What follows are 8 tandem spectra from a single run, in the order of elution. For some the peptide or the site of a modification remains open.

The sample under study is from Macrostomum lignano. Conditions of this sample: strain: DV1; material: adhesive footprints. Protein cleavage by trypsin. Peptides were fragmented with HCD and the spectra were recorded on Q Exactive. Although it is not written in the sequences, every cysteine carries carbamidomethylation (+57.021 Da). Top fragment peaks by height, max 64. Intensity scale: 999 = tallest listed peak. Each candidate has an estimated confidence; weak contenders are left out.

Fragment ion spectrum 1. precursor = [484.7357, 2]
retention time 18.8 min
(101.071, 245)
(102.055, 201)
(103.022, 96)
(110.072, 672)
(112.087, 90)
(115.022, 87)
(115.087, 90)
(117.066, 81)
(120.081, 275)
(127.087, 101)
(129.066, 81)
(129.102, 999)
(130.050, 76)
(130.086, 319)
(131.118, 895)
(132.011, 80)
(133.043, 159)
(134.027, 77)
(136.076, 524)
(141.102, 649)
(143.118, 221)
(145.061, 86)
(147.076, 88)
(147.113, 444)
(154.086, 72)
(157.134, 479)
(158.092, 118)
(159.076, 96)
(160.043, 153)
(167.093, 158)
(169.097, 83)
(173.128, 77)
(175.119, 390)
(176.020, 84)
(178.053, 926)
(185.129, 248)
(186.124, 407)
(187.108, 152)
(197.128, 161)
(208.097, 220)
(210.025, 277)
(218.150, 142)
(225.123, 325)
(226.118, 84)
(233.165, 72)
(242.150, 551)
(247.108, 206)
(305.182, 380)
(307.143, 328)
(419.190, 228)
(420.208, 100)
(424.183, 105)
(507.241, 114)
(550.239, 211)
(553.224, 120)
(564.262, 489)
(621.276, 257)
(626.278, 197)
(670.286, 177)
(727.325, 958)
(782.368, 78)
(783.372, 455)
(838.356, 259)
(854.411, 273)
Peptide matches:
#1 LQYGSDSAK (99%)
Modifications: none
Error: -4.4 ppm
Intensity explained: 36%
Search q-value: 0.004
Peak annotations: Imm-Q (101.071); y1-H2O (129.102); y1-NH3 (130.086); Imm-Y (136.076); y1 (147.113); y2 (218.150); b2-NH3 (225.123); b2 (242.150); y3 (305.182); y8-H2O^2+ (419.190); y4 (420.208); y5 (507.241); y6 (564.262); y7 (727.325); y8-NH3 (838.356)

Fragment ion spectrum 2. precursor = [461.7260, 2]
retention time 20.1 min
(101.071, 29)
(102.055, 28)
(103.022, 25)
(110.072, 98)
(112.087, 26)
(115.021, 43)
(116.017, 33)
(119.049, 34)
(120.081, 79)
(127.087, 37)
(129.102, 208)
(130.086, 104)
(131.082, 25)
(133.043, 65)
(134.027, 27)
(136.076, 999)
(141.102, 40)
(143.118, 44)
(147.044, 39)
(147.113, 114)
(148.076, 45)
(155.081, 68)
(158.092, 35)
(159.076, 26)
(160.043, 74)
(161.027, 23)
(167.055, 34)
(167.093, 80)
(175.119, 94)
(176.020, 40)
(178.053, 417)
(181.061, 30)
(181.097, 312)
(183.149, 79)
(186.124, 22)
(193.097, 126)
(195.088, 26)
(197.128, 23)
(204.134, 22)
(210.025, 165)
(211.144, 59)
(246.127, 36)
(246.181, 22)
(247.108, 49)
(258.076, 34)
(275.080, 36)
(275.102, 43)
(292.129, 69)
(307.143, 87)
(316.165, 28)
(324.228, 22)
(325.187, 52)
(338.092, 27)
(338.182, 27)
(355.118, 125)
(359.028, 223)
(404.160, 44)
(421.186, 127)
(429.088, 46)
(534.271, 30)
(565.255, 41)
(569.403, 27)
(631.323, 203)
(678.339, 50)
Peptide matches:
#1 YQPINCK (85%)
#2 other (15%)
Modifications: only the fixed ones
Error: -0.4 ppm
Intensity explained: 41%
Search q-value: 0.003
Species: Macrostomum lignano
Peak annotations: Imm-Q (101.071); y1-H2O (129.102); y1-NH3 (130.086); Imm-C(cam) (133.043); Imm-Y (136.076); y1 (147.113); b2-NH3 (275.102); b2 (292.129); y2 (307.143); y5^2+ (316.165); PIN internal (325.187); y3-NH3 (404.160); y3 (421.186); y4 (534.271); y5 (631.323)

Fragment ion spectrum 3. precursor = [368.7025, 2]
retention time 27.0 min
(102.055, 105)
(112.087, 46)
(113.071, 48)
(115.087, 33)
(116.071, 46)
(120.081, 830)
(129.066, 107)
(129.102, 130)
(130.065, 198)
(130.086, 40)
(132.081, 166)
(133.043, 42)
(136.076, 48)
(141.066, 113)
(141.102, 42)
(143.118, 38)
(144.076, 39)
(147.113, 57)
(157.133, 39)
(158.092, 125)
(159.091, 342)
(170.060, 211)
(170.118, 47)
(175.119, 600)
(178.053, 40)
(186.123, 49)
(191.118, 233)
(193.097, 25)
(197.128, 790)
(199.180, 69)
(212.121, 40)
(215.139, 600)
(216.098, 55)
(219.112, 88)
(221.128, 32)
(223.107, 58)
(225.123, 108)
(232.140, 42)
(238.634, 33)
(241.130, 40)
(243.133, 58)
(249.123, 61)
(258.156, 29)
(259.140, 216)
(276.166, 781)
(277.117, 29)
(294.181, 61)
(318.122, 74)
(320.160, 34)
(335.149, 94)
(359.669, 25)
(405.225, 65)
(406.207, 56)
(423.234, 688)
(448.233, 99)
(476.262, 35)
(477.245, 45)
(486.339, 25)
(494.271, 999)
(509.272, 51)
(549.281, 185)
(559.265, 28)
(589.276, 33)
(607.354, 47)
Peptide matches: no reliable match

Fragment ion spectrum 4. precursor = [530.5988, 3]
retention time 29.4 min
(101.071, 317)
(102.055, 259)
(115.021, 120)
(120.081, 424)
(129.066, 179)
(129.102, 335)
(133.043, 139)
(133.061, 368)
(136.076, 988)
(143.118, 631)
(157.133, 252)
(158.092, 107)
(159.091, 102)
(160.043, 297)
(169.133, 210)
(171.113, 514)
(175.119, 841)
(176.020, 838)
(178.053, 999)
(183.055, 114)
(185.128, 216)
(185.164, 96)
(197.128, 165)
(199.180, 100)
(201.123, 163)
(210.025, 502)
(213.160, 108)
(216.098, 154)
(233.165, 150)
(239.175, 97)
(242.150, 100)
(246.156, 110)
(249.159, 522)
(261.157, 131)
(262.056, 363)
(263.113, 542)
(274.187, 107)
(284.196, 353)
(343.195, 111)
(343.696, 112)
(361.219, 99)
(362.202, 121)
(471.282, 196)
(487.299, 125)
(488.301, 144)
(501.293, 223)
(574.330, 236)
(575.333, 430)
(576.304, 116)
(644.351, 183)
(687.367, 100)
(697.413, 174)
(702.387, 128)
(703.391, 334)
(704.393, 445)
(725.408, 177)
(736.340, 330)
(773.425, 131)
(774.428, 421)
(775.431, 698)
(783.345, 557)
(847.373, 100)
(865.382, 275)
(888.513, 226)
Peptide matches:
#1 RWSVPVECSQSVR (90%)
Modifications: only the fixed ones
Error: -2.2 ppm
Intensity explained: 17%
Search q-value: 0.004
Species: Macrostomum lignano
Peak annotations: Imm-Q (101.071); Imm-E (102.055); Imm-C(cam) (133.043); y1-NH3 (158.092); Imm-W (159.091); y1 (175.119); y2 (274.187); y3 (361.219); y5 (576.304); a6 (697.413); b6 (725.408); y6 (736.340); y7-H2O (847.373); y7 (865.382)

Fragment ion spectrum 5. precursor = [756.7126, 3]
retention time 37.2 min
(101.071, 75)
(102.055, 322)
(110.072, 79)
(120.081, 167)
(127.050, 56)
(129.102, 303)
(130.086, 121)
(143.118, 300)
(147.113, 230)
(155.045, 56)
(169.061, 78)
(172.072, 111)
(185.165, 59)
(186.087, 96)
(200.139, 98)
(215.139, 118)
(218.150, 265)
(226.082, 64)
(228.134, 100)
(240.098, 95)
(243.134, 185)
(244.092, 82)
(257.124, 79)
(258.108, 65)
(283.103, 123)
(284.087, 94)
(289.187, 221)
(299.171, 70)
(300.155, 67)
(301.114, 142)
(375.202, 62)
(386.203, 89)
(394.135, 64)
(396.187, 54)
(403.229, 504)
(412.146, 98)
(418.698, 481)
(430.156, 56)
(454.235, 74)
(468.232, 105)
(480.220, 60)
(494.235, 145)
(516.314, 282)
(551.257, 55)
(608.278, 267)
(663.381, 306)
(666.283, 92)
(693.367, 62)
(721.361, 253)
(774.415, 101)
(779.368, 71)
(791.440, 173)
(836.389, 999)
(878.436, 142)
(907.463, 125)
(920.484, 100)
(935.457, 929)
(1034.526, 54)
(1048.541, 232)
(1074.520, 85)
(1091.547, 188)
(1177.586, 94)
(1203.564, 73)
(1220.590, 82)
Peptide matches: not identified

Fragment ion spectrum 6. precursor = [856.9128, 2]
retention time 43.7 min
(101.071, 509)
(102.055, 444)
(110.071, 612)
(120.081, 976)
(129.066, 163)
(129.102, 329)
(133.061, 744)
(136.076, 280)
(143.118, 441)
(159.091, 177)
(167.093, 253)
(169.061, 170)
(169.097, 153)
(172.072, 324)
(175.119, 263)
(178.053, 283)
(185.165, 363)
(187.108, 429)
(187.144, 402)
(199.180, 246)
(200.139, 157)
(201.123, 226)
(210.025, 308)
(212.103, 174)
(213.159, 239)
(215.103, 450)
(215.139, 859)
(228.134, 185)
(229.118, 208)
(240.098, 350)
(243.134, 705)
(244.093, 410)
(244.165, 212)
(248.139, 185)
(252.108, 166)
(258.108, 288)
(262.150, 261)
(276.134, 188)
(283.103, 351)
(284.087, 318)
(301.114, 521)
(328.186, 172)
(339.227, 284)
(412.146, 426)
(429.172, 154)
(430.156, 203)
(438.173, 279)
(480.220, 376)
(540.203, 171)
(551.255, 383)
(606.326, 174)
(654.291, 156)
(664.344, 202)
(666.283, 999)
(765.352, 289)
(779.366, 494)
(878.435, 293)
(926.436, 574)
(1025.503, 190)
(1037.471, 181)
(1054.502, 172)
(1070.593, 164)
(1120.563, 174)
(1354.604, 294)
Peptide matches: no confident match

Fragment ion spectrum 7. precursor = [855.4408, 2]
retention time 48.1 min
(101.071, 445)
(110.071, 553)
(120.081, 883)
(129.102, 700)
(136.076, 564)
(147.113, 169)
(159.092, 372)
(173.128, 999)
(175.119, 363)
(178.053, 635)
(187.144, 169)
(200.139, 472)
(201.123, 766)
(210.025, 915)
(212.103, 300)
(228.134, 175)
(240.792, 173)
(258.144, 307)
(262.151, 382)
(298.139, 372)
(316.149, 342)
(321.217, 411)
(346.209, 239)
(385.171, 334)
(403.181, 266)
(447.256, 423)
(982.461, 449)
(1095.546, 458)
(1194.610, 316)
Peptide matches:
#1 SLDSLVLDCFLTAQK (99%)
Modifications: only the fixed ones
Error: -2.1 ppm
Intensity explained: 58%
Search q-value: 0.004
Peak annotations: Imm-Q (101.071); Imm-F (120.081); y1-H2O (129.102); y1 (147.113); a2 (173.128); b2 (201.123); y2-NH3 (258.144); b3-H2O (298.139); b3 (316.149); y3 (346.209); b4-H2O (385.171); b4 (403.181); y4 (447.256); y8 (982.461); y9 (1095.546); y10 (1194.610)

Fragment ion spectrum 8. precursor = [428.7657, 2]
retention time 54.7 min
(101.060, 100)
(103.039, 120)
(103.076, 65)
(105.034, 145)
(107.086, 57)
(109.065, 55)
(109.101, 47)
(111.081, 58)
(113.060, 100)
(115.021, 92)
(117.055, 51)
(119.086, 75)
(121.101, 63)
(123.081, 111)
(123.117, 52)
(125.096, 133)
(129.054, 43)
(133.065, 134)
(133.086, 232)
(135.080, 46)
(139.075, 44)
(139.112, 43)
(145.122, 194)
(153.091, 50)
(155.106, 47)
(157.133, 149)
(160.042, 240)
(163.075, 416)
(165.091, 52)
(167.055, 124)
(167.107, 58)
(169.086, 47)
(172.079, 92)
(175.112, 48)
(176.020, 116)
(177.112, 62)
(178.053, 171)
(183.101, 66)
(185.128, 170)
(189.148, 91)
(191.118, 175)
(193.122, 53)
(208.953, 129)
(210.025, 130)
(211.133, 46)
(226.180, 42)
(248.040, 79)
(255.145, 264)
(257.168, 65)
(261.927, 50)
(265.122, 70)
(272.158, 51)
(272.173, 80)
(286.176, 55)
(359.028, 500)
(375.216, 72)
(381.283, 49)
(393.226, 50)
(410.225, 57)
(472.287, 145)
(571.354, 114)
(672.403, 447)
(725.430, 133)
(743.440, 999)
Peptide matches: unidentified